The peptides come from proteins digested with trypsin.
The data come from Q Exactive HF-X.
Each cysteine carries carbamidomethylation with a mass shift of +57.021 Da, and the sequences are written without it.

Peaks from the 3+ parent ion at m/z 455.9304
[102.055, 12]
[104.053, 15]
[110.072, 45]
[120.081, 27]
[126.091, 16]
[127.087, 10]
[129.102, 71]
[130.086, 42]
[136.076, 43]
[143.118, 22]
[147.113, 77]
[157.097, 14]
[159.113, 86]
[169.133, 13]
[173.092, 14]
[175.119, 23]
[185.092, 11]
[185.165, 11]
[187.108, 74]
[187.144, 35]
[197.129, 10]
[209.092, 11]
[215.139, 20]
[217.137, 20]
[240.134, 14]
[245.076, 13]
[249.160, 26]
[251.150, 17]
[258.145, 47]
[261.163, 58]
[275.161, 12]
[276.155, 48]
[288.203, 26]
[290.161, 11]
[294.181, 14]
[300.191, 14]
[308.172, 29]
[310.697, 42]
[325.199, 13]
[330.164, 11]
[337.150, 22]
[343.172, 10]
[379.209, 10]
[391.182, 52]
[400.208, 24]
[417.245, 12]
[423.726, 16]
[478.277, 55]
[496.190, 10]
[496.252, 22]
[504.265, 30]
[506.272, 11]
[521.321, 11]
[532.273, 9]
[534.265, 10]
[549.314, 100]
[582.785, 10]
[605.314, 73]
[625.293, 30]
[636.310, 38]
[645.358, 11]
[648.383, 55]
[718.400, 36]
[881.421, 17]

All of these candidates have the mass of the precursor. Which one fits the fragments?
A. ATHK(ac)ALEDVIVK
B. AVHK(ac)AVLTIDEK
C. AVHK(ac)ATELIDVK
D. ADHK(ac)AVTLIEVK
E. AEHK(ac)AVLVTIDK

AVHK(ac)AVLTIDEK, candidate B. Matched b and y ions: 4 for A, 11 for B, 5 for C, 1 for D and 1 for E.

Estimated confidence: fairly confident
Peak assignments:
147.113  y1+
276.155  y2+
391.182  y3+
504.265  y4+
605.314  y5+
718.400  y6+
308.172  b3+
478.277  b4+
549.314  b5+
275.161  b5++
648.383  b6+
129.102  y1-H2O+
130.086  y1-NH3+
258.145  y2-H2O+
290.161  b3-H2O+
143.118  a2+
521.321  a5+
187.144  LT-CO internal
197.129  LT-H2O internal
215.139  LT internal
245.076  DE internal
330.164  TID internal
379.209  HK(ac)A internal
102.055  E immonium
110.072  H immonium
126.091  K(ac)-NH3 immonium